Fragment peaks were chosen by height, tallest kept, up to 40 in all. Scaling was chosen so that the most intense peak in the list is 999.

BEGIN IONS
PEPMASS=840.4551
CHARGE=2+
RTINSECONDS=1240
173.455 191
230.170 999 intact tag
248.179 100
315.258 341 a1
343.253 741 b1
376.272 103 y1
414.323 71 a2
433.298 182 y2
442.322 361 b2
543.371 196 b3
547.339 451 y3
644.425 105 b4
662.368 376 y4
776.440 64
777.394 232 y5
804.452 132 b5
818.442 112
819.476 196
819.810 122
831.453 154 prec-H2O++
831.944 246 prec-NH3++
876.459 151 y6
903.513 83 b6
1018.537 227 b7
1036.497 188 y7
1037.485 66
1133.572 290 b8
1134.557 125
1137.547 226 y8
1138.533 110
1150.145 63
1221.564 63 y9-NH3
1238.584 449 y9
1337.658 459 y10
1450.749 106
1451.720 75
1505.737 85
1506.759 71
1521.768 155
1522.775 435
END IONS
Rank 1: (tmt)-IVTTC(cam)VDDNGK(tmt)
P(correct): 0.99
Lower-ranked matches: none in contention
Elemental formula: C65[13C]8H124N16[15N]2O24S
Monoisotopic mass: 1678.8966 Da
Precursor error: -0.5 ppm
Intensity explained: 77%
Bonds covered: 10 of 10
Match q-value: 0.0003
Observed mass: 1678.896 Da

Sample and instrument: Sample source (organism): Arabidopsis thaliana. Quantitative proteomics of Arabidopsis thaliana seedlings comparing the gr1 mutant with wild type. Samples were TMT 6-plex labelled, pooled and fractionated by high pH reverse-phase HPLC, so each run is one fraction of the mixed sample. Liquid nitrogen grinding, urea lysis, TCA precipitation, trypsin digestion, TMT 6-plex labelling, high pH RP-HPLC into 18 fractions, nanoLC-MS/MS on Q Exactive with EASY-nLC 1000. Experimental condition: material: seedling. Cleavage enzyme: trypsin. The peptide ions were fragmented by HCD; the mass spectrometer was Q Exactive.